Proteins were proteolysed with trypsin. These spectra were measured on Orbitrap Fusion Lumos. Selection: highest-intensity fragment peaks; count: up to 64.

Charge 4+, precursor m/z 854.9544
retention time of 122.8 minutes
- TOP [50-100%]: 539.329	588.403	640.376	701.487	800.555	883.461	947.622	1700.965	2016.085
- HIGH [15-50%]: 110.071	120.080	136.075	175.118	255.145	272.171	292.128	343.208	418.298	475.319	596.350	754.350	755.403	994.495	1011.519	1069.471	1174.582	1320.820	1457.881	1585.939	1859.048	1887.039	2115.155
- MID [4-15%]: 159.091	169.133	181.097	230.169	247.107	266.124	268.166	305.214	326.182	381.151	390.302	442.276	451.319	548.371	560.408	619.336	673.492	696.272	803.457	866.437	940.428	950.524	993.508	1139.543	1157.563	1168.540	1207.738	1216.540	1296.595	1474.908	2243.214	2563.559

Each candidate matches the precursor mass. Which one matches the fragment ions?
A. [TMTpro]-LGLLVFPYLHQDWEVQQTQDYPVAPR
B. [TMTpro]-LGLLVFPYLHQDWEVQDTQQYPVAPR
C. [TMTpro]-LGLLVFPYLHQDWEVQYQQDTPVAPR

Answer: C

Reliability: almost certain, 99%
Fragment ions:
m/z 110.071: immonium H
m/z 120.080: immonium F
m/z 136.075: immonium Y
m/z 159.091: immonium W
m/z 175.118: y1
m/z 255.145: y2-NH3
m/z 266.124: HQ internal
m/z 268.166: PVA internal
m/z 272.171: y2
m/z 292.128: QY internal
m/z 305.214: cleaved tag
m/z 326.182: y3-NH3
m/z 343.208: y3
m/z 381.151: HQD internal
m/z 390.302: a1
m/z 418.298: b1
m/z 442.276: y4
m/z 475.319: b2
m/z 539.329: y5
m/z 560.408: a3
m/z 588.403: b3
m/z 640.376: y6
m/z 673.492: a4
m/z 701.487: b4
m/z 754.350: PYLHQD internal
m/z 755.403: y7
m/z 800.555: b5
m/z 866.437: y8-NH3
m/z 883.461: y8
m/z 947.622: b6
m/z 993.508: y9-H2O
m/z 994.495: y9-NH3
m/z 1011.519: y9
m/z 1157.563: y10-NH3
m/z 1174.582: y10
m/z 1207.738: b8
m/z 1320.820: b9
m/z 1457.881: b10
m/z 1585.939: b11
m/z 1700.965: b12
m/z 1859.048: a13
m/z 1887.039: b13
m/z 2016.085: b14
m/z 2115.155: b15
m/z 2243.214: b16